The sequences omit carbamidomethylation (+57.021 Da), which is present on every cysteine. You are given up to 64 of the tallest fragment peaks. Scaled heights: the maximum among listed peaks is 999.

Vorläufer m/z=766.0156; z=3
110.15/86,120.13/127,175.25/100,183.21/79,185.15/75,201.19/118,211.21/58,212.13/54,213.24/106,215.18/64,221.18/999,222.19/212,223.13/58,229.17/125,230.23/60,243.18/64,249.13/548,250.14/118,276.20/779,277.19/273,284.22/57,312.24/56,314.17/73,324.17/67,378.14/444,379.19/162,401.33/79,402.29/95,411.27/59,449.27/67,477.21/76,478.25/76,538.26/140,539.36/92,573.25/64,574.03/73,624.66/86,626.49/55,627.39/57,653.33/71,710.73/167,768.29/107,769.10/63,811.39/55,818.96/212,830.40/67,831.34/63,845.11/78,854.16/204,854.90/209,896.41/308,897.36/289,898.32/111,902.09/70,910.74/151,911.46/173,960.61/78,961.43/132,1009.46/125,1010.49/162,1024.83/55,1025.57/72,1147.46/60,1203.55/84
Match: TFEVLATN[Deamidated]GDTHLGGEDFDTR
Reliability: very likely
Not ruled out: n/a
PTMs: deamidation on N8
Molecular formula: C98H146N26O38
Calculated monoisotopic mass: 2295.0291 Da
Precursor error: -1.8 ppm
Share of listed intensity explained: 52%
Cleavages seen: 14 of 20
Observed mass: 2295.025 Da
Stretches of unproven order: T1-F2, A6-T7, G9-D10, G14-E16, F18-D19
Ions assigned:
110.15/86 <immonium H>,120.13/127 <immonium F>,175.25/100 <y1>,183.21/79 <unassigned>,185.15/75 <unassigned>,201.19/118 <unassigned>,211.21/58 <unassigned>,212.13/54 <unassigned>,213.24/106 <unassigned>,215.18/64 <unassigned>,221.18/999 <a2>,222.19/212 <unassigned>,223.13/58 <unassigned>,229.17/125 <unassigned>,230.23/60 <unassigned>,243.18/64 <unassigned>,249.13/548 <b2>,250.14/118 <unassigned>,276.20/779 <y2>,277.19/273 <unassigned>,284.22/57 <unassigned>,312.24/56 <unassigned>,314.17/73 <unassigned>,324.17/67 <unassigned>,378.14/444 <b3>,379.19/162 <b3 iso1>,401.33/79 <unassigned>,402.29/95 <unassigned>,411.27/59 <unassigned>,449.27/67 <unassigned>,477.21/76 <b4>,478.25/76 <unassigned>,538.26/140 <y4>,539.36/92 <unassigned>,573.25/64 <unassigned>,574.03/73 <y10^2>,624.66/86 <y11^2>,626.49/55 <unassigned>,627.39/57 <unassigned>,653.33/71 <y5>,710.73/167 <y13^2>,768.29/107 <y14^2>,769.10/63 <unassigned>,811.39/55 <unassigned>,818.96/212 <unassigned>,830.40/67 <unassigned>,831.34/63 <unassigned>,845.11/78 <unassigned>,854.16/204 <y16^2>,854.90/209 <unassigned>,896.41/308 <y8>,897.36/289 <unassigned>,898.32/111 <unassigned>,902.09/70 <unassigned>,910.74/151 <y17^2>,911.46/173 <unassigned>,960.61/78 <unassigned>,961.43/132 <unassigned>,1009.46/125 <y9>,1010.49/162 <unassigned>,1024.83/55 <unassigned>,1025.57/72 <unassigned>,1147.46/60 <unassigned>,1203.55/84 <unassigned>

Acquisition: Experimental condition: organism: Salmonella enterica serovar Typhimurium; material: cells; medium: M9CA medium with glucose. The enzyme used for digestion was trypsin. Instrument of acquisition: Orbitrap Fusion Lumos. Fragment tolerance: 0.5 m/z.